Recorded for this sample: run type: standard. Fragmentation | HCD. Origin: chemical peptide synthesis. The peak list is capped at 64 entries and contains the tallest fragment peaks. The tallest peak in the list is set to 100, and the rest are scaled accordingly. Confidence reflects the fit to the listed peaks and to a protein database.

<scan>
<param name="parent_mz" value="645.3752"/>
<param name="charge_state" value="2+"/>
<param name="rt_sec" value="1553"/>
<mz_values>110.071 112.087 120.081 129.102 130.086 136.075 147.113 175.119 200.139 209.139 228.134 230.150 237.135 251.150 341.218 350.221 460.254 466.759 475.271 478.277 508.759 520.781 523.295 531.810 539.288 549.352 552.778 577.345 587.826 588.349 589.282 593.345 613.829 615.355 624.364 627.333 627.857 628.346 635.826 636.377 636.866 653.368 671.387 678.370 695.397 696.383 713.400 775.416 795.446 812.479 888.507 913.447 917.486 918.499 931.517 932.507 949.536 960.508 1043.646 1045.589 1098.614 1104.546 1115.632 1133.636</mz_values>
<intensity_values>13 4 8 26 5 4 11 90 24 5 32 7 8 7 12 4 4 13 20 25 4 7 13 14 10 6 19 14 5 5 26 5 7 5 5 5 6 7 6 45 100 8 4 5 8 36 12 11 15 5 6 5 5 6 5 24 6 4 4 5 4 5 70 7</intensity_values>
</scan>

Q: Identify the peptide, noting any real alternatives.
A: NLIHVPRAVDR
How sure: high
Alternative assignments: none close

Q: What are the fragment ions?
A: 110.071 -> H immonium | 112.087 -> R-NH3 immonium | 175.119 -> y1+ | 200.139 -> a2+ | 209.139 -> internal-HV-CO | 228.134 -> b2+ | 237.135 -> internal-HV | 251.150 -> internal-IH | 341.218 -> b3+ | 350.221 -> internal-IHV | 460.254 -> y4+ | 466.759 -> y8-NH3++ | 475.271 -> y8++ | 478.277 -> b4+ | 523.295 -> y9-NH3++ | 531.810 -> y9++ | 549.352 -> a5+ | 577.345 -> b5+ | 588.349 -> y10++ | 636.377 -> p-H2O++ | 636.866 -> p-NH3++ | 695.397 -> y6-H2O+ | 696.383 -> y6-NH3+ | 713.400 -> y6+ | 795.446 -> y7-NH3+ | 812.479 -> y7+ | 931.517 -> y8-H2O+ | 932.507 -> y8-NH3+ | 949.536 -> y8+ | 1045.589 -> y9-NH3+ | 1098.614 -> b10-NH3+ | 1115.632 -> b10+

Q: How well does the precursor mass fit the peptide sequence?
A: The calculated m/z equals 645.3755; accordingly, the error equals -0.4 ppm.

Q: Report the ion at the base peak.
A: The annotation at m/z 636.866 is p-NH3++, which stands for the whole peptide after loss of ammonia.

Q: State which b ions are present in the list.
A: b2, b3, b4, b5 and b10.

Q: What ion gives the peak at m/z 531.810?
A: The ion y9++ accounts for m/z 531.810: the last 9 residues (IHVPRAVDR), charge 2+.